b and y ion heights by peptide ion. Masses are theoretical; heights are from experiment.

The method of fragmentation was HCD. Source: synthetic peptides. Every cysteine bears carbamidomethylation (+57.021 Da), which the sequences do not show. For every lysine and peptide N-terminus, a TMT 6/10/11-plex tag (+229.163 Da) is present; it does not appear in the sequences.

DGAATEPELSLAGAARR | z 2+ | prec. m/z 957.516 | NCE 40
175.119 100 y1
345.197 91 b1
402.219 33 b2
473.256 51 b3
522.301 3 y10^2
544.293 44 b4
570.828 12 y11^2
645.341 30 b5
721.392 3 y14^2
774.383 49 b6
785.421 22 y16^2
870.460 10 b16^2
914.553 5 y9
1000.478 11 b8
1113.562 9 b9
1140.648 14 y11
1441.737 4 b13

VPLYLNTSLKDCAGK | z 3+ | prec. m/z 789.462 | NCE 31
329.239 49 b1
376.276 4 y1
433.297 3 y2
504.334 2 y3
539.375 2 b3
568.829 2 y6^2
625.371 3 y7^2
664.365 8 y4
668.887 3 y8^2
702.439 3 b4
719.410 3 y9^2
776.432 5 y10^2
779.392 4 y5
794.497 4 b10^2
815.523 2 b5
832.974 4 y11^2
852.011 6 b11^2
914.506 7 y12^2
929.566 1 b6
932.026 2 b12^2
967.545 1 b13^2
971.048 2 y13^2
996.055 2 b14^2
1019.574 100 y14^2
1136.650 2 y6
1336.766 1 y8

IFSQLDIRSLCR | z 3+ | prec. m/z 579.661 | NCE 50
168.078 1 y2^2
175.119 77 y1
335.150 16 y2
343.254 100 b1
346.187 3 y5^2
402.729 37 y6^2
448.234 12 y3
490.323 63 b2
535.266 56 y4
577.355 34 b3
705.413 15 b4
804.451 1 y6
818.497 2 b5
933.524 7 b6

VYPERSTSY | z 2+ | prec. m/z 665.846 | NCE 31
182.081 11 y1
269.113 23 y2
329.239 65 b1
370.161 3 y3
437.753 32 b5^2
481.269 10 b6^2
492.302 67 b2
531.793 10 b7^2
575.309 28 b8^2
589.355 2 b3
613.294 29 y5
718.397 37 b4
742.337 3 y6
839.389 68 y7
1002.453 100 y8

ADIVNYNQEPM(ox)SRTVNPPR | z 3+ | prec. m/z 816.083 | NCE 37
175.119 25 y1
272.172 6 y2
301.207 25 b1
369.224 50 y3
416.234 100 b2
420.246 12 y7^2
463.762 12 y8^2
483.267 12 y4
529.318 56 b3
582.336 12 y5
585.806 19 y10^2
628.387 50 b4
683.383 19 y6
742.430 56 b5
905.493 19 b6
1019.536 12 b7
1147.594 12 b8
1276.637 12 b9